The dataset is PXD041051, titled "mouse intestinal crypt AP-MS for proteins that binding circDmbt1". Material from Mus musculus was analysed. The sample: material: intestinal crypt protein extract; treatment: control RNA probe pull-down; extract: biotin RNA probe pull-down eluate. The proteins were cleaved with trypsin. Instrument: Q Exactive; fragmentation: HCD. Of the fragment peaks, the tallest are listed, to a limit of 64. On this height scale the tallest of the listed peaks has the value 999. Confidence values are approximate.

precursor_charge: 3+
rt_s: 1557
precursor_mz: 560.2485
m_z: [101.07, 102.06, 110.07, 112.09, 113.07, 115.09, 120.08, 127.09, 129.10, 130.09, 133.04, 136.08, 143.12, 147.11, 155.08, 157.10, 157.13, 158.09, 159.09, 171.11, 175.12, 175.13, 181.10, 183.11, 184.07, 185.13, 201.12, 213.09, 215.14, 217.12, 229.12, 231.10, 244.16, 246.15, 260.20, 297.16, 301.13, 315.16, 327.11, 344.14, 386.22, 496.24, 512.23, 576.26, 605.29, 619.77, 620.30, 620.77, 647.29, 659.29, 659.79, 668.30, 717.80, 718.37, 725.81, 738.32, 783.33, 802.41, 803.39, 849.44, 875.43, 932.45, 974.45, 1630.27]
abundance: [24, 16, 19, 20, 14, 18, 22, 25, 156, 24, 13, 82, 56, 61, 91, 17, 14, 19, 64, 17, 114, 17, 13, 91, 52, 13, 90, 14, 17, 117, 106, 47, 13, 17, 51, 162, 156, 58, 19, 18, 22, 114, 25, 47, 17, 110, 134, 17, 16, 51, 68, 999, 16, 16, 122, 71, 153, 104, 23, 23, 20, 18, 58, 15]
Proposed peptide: LDDPSC(cam)PRPEC(pam)YR
Estimated probability: 0.75
Observed mass: 1677.724 Da
Matched peaks:
- imm. E, 102.06
- imm. R-NH3, 112.09
- imm. C(cam), 133.04
- imm. Y, 136.08
- y1-NH3, 158.09
- y1, 175.12
- a2, 201.12
- DP internal, 213.09
- b2, 229.12
- b3, 344.14
- y7^2, 496.24
- y3, 512.23
- y8^2, 576.26
- y9^2, 619.77
- y10-H2O^2, 659.29
- y10-NH3^2, 659.79
- y10^2, 668.30
- y11^2, 725.81
- y5, 738.32
- y12^2, 783.33
- y7-NH3, 974.45